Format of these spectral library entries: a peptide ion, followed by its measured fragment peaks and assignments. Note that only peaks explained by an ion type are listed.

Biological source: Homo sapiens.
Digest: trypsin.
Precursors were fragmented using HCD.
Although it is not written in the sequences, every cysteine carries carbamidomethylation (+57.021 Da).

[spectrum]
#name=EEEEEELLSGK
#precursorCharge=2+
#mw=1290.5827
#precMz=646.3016
	129.1032:9 "y1-H2O"
	130.0871:4 "y1-NH3"
	147.1139:9 "y1"
	186.1249:5 "y2-H2O"
	204.1356:29 "y2"
	231.0991:38 "a2"
	241.0834:88 "b2-H2O"
	243.1350:4 "int. EL"
	259.0941:60 "b2"
	273.1575:4 "y3-H2O"
	291.1681:100 "y3"
	354.1679:4 "int. EEL-H2O"
	370.1270:41 "b3-H2O"
	372.1789:8 "int. EEL"
	386.2418:4 "y4-H2O"
	388.1373:17 "b3"
	404.2530:53 "y4"
	499.1708:24 "b4-H2O"
	501.2238:4 "int. EEEL"
	508.2554:2 "y9-H2O^2+"
	517.1814:6 "b4"
	517.3379:33 "y5"
	628.2141:11 "b5-H2O"
	628.3701:8 "y6-H2O"
	757.2578:10 "b6-H2O"
	757.4131:10 "y7-H2O"
	775.4240:51 "y7"
	870.3383:2 "b7-H2O"
	886.4580:12 "y8-H2O"
	904.4680:36 "y8"
	1015.5002:10 "y9-H2O"
	1033.5109:36 "y9"
Probability: 99%

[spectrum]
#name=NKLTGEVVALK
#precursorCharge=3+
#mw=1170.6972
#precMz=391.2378
	129.1025:34 "y1-H2O"
	130.0865:19 "y1-NH3"
	143.1179:5 "int. VA-CO"
	147.1129:47 "y1"
	157.1337:8 "int. AL-CO"
	159.0766:5 "int. TG"
	171.1128:12 "int. VA"
	171.1495:13 "int. VV-CO"
	185.1284:4 "int. AL"
	187.0714:12 "int. GE"
	199.1443:11 "int. VV"
	215.1393:5 "int. LT"
	215.6553:12 "y4^2+"
	226.1182:9 "b2-NH3"
	242.1864:7 "y2-H2O"
	243.1459:13 "b2"
	260.1969:44 "y2"
	265.1897:6 "y5^2+"
	270.1814:16 "int. VVA"
	288.1193:6 "int. TGE"
	322.1739:6 "b6^2+"
	331.2341:83 "y3"
	338.2180:7 "b3-H2O"
	356.2303:11 "b3"
	401.2046:9 "int. LTGE"
	430.3025:100 "y4"
	439.2633:4 "b4-H2O"
	457.2783:8 "b4"
	496.2893:6 "b5-H2O"
	497.2760:4 "b5-NH3"
	514.2999:19 "b5"
	529.3724:38 "y5"
	625.3310:12 "b6-H2O"
	626.3223:11 "b6-NH3"
	640.4038:5 "y6-H2O"
	643.3413:64 "b6"
	697.4200:5 "y7-H2O"
	715.4312:7 "y7"
	725.3935:5 "b7-NH3"
	742.4075:21 "b7"
Probability: 99%

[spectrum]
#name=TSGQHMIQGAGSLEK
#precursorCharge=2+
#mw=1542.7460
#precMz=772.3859
	110.0718:17 "H immonium"
	129.1033:28 "y1-H2O"
	130.0870:22 "y1-NH3"
	147.1136:37 "y1"
	161.0926:12 "a2"
	189.0883:25 "b2"
	243.1356:5 "int. LE"
	258.1462:46 "y2-H2O"
	269.1084:12 "int. HM"
	273.1217:6 "int. SGQ"
	276.1573:37 "y2"
	374.1690:18 "b4"
	389.2419:20 "y3"
	476.2738:12 "y4"
	483.2331:42 "a5"
	493.2191:14 "b5-H2O"
	511.2287:49 "b5"
	533.2980:31 "y5"
	534.7503:6 "b11^2+"
	569.2639:15 "b12-H2O^2+"
	576.7974:10 "y11-H2O^2+"
	578.2677:6 "b12^2+"
	585.8049:71 "y11^2+"
	604.3320:11 "y6"
	614.2762:14 "a6"
	624.2646:12 "b6-H2O"
	625.2479:5 "b6-NH3"
	640.8285:15 "y12-H2O^2+"
	642.2698:70 "b6"
	661.3559:81 "y7"
	678.3466:43 "y13^2+"
	721.8627:24 "y14^2+"
	727.3562:5 "a7"
	737.3452:15 "b7-H2O"
	755.3582:57 "b7"
	763.3793:61 "parent-H2O^2+"
	789.4166:49 "y8"
	883.4177:37 "b8"
	902.5017:100 "y9"
	940.4368:13 "b9"
	1011.4731:21 "b10"
	1015.5338:4 "y10-H2O"
	1033.5388:95 "y10"
	1068.4974:7 "b11"
	1137.5205:19 "b12-H2O"
	1152.5873:4 "y11-H2O"
	1155.5315:22 "b12"
	1170.6033:69 "y11"
	1250.6051:14 "b13-H2O"
	1268.6206:6 "b13"
	1397.6559:32 "b14"
Probability: 99%

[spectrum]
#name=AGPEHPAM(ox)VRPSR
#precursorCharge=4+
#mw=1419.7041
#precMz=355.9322
	101.0712:22 "a2"
	110.0714:62 "H immonium"
	112.0869:3 "R-NH3 immonium"
	127.0866:17 "int. GP-CO"
	129.0657:19 "b2"
	141.1015:4 "int. PA-CO"
	155.0811:12 "int. GP"
	169.0970:3 "int. PA"
	175.1187:18 "y1"
	199.1069:12 "int. PE-CO"
	227.1021:4 "int. PE"
	235.1184:3 "int. HP"
	249.0976:10 "int. EH-H2O"
	267.1078:12 "int. EH"
	310.5036:16 "y8^3+"
	323.9178:10 "y11^4+"
	324.1697:3 "y11^4+ iso1"
	359.2020:5 "y3"
	364.1592:4 "int. PEH"
	384.7255:16 "y7-CH4SO^2+"
	416.7266:8 "y7^2+"
	431.5545:9 "y11^3+"
	433.2526:100 "y8-CH4SO^2+"
	450.5612:34 "y12^3+"
	465.2522:94 "y8^2+"
	501.7818:38 "y9-CH4SO^2+"
	533.7806:24 "y9^2+"
	566.3019:13 "y10-CH4SO^2+"
	598.3009:11 "y10^2+"
	865.4995:3 "y8-CH4SO"
Probability: 99%

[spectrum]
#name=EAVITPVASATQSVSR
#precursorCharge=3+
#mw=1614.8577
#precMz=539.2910
	169.1337:45 "int. PV-CO"
	171.1127:8 "int. AV"
	173.0922:22 "a2"
	175.1192:16 "y1"
	183.0764:14 "b2-H2O"
	185.1650:23 "int. VI-CO"
	197.1286:35 "int. PV"
	199.1081:8 "int. TP"
	201.0871:38 "b2"
	213.1598:23 "int. VI"
	215.1392:19 "int. IT"
	230.1141:10 "int. TQ"
	245.1260:7 "y2-NH3"
	262.1512:21 "y2"
	268.1659:23 "int. PVA"
	279.6530:8 "y5-H2O^2+"
	282.1449:18 "b3-H2O"
	298.1758:14 "int. TPV"
	300.1562:24 "b3"
	314.2063:9 "int. VIT"
	330.1773:7 "y6-H2O^2+"
	339.1814:7 "y6^2+"
	361.2179:17 "y3"
	369.2123:14 "int. TPVA"
	395.2285:20 "b4-H2O"
	413.2397:8 "b4"
	426.2383:8 "int. PVASA"
	448.2518:74 "y4"
	496.2770:47 "b5-H2O"
	514.2876:20 "b5"
	542.7915:41 "y11-H2O^2+"
	551.7966:19 "y11^2+"
	559.2827:12 "y5-NH3"
	576.3109:62 "y5"
	602.3204:10 "y12^2+"
	611.3401:13 "b6"
	677.3579:100 "y6"
	710.4056:8 "b7"
	730.3892:9 "y7-H2O"
	748.3950:35 "y7"
	817.4163:23 "y8-H2O"
	835.4264:65 "y8"
	888.4526:38 "y9-H2O"
	906.4647:82 "y9"
	987.5252:9 "y10-H2O"
	1005.5331:12 "y10"
	1102.5924:10 "y11"
Probability: 99%